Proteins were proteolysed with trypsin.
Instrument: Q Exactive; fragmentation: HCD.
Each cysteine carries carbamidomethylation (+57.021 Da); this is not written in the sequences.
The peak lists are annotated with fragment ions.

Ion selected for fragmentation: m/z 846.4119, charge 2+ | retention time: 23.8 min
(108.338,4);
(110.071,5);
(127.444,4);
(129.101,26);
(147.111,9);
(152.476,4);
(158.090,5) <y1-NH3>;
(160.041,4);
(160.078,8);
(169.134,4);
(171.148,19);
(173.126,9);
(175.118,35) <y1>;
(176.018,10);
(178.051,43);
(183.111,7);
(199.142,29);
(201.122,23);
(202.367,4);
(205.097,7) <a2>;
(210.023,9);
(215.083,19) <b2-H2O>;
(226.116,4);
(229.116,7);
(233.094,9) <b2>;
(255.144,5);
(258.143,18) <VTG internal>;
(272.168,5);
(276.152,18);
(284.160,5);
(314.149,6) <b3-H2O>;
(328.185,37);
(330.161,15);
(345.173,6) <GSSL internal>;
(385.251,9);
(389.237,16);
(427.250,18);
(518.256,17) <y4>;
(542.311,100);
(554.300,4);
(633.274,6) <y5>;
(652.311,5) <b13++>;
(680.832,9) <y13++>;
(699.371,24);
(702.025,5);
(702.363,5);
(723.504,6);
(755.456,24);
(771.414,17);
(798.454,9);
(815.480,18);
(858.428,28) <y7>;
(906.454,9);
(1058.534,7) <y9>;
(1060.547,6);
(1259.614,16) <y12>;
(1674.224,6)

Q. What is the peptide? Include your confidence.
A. MTVTGGSSLPKDEVDR (0.99)

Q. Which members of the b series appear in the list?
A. b2 and b13.

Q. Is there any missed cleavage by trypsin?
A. Count: 1. Location: after K11.

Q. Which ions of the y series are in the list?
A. y1, y4, y5, y7, y9, y12 and y13.